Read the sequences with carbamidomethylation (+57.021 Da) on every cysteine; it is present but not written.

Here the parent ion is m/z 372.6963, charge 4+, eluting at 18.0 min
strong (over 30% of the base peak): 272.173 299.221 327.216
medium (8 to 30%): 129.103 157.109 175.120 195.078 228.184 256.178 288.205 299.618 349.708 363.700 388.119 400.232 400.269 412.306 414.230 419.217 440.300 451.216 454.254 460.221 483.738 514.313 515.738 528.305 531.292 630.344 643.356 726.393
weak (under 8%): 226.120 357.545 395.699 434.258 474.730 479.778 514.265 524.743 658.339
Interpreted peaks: [(175.12, "y1 +R"), (272.17, "y2 +P"), (400.27, "y3 +K"), (514.31, "y4 +N"), (643.36, "y5 +E"), (395.70, "y6(2+) +M[+15.9949]"), (460.22, "y7(2+) +E"), (524.74, "y8(2+) +E"), (256.18, "b2 +RV"), (327.22, "b3 +A"), (440.30, "b4 +L"), (157.11, "y1-H2O"), (726.39, "y6-CH4SO"), (363.70, "y6-CH4SO(2+)"), (451.22, "y7-H2O(2+)"), (515.74, "y8-H2O(2+)"), (228.18, "a2"), (299.22, "a3"), (412.31, "a4")]
Candidate sequences:
1. RVALEEM[+15.9949]ENKPR (99%)
Elemental formula: C61H106N20O21S
Share of listed intensity explained: 64%
Cleavages seen: 10 of 11
Observed mass: 1486.756 Da
Residues the ladder does not order: R1-V2

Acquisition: Proteins were subjected to digestion with trypsin. Instrument: Orbitrap Exploris 480, HCD.